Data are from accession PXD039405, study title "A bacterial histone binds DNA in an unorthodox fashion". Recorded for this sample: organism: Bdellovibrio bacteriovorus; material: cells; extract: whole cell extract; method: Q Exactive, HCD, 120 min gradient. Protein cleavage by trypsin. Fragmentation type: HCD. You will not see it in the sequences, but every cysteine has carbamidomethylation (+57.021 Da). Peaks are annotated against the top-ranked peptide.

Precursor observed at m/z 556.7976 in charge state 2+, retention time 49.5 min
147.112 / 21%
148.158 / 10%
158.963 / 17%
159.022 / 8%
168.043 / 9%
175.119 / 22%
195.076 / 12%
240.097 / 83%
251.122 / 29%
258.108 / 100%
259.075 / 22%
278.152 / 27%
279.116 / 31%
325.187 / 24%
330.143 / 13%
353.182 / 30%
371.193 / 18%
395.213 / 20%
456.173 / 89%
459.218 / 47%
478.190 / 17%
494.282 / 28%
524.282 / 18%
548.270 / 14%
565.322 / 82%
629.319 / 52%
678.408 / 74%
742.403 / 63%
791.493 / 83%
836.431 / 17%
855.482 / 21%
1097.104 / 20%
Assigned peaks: 175.119 y1 +R | 459.218 y3 +HM[Oxidation] | 629.319 y5 +AV | 742.403 y6 +L | 855.482 y7 +I | 258.108 b2 +EQ | 371.193 b3 +I | 395.213 y3-CH4SO | 494.282 y4-CH4SO | 565.322 y5-CH4SO | 678.408 y6-CH4SO | 791.493 y7-CH4SO | 240.097 b2-H2O | 353.182 b3-H2O
Proposed sequence: EQILAVHM[Oxidation]R
Est. probability: 0.99
Theoretical neutral mass: 1111.5808 Da; Cleavages seen: 5 of 8; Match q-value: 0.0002; Protein's organism: Bdellovibrio bacteriovorus; Residues whose order the peaks leave open: E1-Q2, A5-V6, H7-M8